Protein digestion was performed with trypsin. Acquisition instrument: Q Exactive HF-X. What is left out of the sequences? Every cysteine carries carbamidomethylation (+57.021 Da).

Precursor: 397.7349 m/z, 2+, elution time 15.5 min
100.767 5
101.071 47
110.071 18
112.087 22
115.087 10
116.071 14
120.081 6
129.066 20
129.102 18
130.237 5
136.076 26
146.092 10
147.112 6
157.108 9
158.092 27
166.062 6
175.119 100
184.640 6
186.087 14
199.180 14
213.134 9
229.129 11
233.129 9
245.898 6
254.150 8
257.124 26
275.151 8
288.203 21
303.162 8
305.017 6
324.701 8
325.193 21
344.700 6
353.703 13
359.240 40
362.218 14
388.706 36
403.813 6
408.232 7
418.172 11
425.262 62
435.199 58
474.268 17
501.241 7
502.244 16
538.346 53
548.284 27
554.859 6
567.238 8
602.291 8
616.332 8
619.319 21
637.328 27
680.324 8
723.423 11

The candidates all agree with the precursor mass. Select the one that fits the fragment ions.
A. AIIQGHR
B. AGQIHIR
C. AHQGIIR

B fits best.

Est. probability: 98%
What each peak is:
* 101.071 = a(2)+
* 110.071 = immonium H
* 112.087 = immonium R-NH3
* 129.066 = b(2)+
* 157.108 = y(1)-H2O+
* 158.092 = y(1)-NH3+
* 175.119 = y(1)+
* 186.087 = internal GQ
* 229.129 = a(3)+
* 257.124 = b(3)+
* 288.203 = y(2)+
* 325.193 = y(5)-NH3++
* 353.703 = y(6)-NH3++
* 362.218 = y(6)++
* 408.232 = y(3)-NH3+
* 425.262 = y(3)+
* 538.346 = y(4)+
* 723.423 = y(6)+